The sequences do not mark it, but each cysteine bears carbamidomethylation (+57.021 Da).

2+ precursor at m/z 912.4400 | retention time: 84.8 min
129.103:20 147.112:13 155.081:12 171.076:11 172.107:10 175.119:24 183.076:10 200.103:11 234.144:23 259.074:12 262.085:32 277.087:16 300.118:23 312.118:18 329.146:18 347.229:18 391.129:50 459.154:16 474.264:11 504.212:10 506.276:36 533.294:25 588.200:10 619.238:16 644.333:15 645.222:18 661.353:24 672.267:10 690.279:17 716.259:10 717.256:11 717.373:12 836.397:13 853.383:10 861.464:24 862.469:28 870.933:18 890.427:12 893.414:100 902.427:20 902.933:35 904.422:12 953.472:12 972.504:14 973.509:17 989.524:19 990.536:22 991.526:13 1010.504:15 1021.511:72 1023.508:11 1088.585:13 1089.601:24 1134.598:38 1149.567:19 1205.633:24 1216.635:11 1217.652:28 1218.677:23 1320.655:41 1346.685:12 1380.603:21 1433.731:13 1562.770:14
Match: TCEIDALKGTNDSLMR
Reliability: 99%
Mods: only the fixed ones
Molecular formula: C73H126N22O28S2
Intensity explained: 40%
Protein match: Desmin (DES, P17661)
Residues: 332-347
Taxon: Homo sapiens
Peak identities: y8+ at 893.414, y9+ at 1021.511, b3+ at 391.129, y12+ at 1320.655, y10+ at 1134.598, y4+ at 506.276, b2+ at 262.085, y11+ at 1205.633, y1+ at 175.119, b6+ at 690.279, b5+ at 619.238, y14+ at 1562.770, y13+ at 1433.731, y7+ at 836.397, y13++ at 717.373, b6-H2O+ at 672.267, b4+ at 504.212

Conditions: In terms of species, the sample is from Homo sapiens. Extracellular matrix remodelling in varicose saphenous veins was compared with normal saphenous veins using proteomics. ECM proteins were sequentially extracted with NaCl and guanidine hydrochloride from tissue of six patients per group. Experimental condition: material: saphenous vein tissue; clinical group: varicose vein; extract: 4 M guanidine hydrochloride extract. Peptides were fragmented with HCD.